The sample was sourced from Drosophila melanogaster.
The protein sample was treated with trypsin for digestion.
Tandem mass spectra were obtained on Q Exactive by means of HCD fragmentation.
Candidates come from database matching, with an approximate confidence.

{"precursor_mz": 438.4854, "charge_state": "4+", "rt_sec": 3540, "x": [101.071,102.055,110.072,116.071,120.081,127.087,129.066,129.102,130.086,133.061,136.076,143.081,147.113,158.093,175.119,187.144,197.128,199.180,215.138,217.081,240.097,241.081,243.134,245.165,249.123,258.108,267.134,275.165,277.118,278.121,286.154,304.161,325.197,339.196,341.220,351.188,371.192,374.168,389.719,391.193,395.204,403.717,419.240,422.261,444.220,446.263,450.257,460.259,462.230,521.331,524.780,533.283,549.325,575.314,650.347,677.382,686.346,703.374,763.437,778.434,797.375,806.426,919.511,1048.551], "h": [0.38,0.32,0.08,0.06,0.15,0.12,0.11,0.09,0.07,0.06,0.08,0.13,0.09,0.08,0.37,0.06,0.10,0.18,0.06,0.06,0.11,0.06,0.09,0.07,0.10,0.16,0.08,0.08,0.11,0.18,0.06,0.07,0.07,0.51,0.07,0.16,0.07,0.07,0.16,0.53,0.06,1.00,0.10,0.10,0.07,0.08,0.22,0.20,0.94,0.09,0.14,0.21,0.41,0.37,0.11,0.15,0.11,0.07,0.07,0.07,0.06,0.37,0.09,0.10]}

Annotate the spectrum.
175.119 → y1
304.161 → y2
391.193 → y3
462.230 → y4
575.314 → y5
703.374 → y6
351.188 → b3
450.257 → b4
549.325 → b5
275.165 → b5++
677.382 → b6
339.196 → b6++
806.426 → b7
403.717 → b7++
919.511 → b8
460.259 → b8++
1048.551 → b9
524.780 → b9++
158.093 → y1-NH3
286.154 → y2-H2O
374.168 → y3-NH3
444.220 → y4-H2O
686.346 → y6-NH3
395.204 → b7-NH3++
422.261 → a4
521.331 → a5
778.434 → a7
215.138 → internal-EL-CO
217.081 → internal-SE
240.097 → internal-QE-H2O
243.134 → internal-EL
258.108 → internal-QE
371.192 → internal-QEL
101.071 → imm Q
102.055 → imm E
110.072 → imm H

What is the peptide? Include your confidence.
RGHVVQELEQLASER (confident, 99%)

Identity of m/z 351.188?
m/z 351.188 corresponds to b3, i.e. the first 3 residues (RGH), charge 1+.

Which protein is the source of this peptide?
Nucleolar protein 16 (CG11563, Q8MZ24), residues 108 to 122 (shared; other genes: 1).

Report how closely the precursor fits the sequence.
Theoretical m/z = 438.4853, thus error = +0.2 ppm.